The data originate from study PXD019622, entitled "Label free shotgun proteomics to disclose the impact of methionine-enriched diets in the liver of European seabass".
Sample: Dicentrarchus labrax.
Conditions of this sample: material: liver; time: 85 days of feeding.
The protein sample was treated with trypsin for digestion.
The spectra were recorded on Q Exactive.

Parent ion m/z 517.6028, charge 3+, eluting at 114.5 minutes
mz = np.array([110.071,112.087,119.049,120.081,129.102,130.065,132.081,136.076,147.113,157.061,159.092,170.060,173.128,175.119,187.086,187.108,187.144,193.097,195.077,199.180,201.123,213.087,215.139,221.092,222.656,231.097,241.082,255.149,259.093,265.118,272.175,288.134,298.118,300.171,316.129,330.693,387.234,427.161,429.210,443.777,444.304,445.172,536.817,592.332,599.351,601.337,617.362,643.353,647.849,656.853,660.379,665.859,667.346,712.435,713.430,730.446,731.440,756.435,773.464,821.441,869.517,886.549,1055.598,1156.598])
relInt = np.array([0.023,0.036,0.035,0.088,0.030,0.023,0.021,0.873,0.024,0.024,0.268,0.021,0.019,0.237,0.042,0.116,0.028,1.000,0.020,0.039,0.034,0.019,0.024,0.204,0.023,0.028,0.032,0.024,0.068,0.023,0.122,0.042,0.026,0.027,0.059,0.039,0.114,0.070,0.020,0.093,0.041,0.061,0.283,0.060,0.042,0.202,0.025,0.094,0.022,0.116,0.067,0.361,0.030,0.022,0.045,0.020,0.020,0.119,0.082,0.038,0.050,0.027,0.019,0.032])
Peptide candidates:
  GYEEWILSEIRR: 0.99
Modifications: none
Formula: C70H107N19O21
Error: -1.5 ppm
Source protein: Actinin alpha 4 (actn4, A0A8C4H958)
Residues: 394-405
Taxon: Dicentrarchus labrax
Measured neutral mass: 1549.787 Da
Residues the ladder does not order: G1-Y2, S8-E9, I10-R11
Ions assigned: {"y(1)": 175.119, "y(3)": 444.304, "y(3) 2+": 222.656, "y(5)": 660.379, "y(5) 2+": 330.693, "y(6)": 773.464, "y(6) 2+": 387.234, "y(7)": 886.549, "y(7) 2+": 443.777, "y(8) 2+": 536.817, "y(9) 2+": 601.337, "y(10) 2+": 665.859, "b(2)": 221.092, "y(5)-NH3": 643.353, "y(6)-NH3": 756.435, "y(7)-NH3": 869.517, "y(8)-NH3": 1055.598, "y(9)-H2O 2+": 592.332, "y(10)-H2O 2+": 656.853, "a(2)": 193.097, "internal LS-CO": 173.128, "internal LS": 201.123, "internal EE-CO": 231.097, "internal EE-H2O": 241.082, "internal EE": 259.093, "internal WI-CO": 272.175, "internal EW-CO": 288.134, "internal EW-H2O": 298.118, "internal WI": 300.171, "internal EW": 316.129, "internal EEW-H2O": 427.161, "internal EWI": 429.210, "internal EEW": 445.172, "R-NH3 immonium": 112.087, "Y immonium": 136.076, "W immonium": 159.092}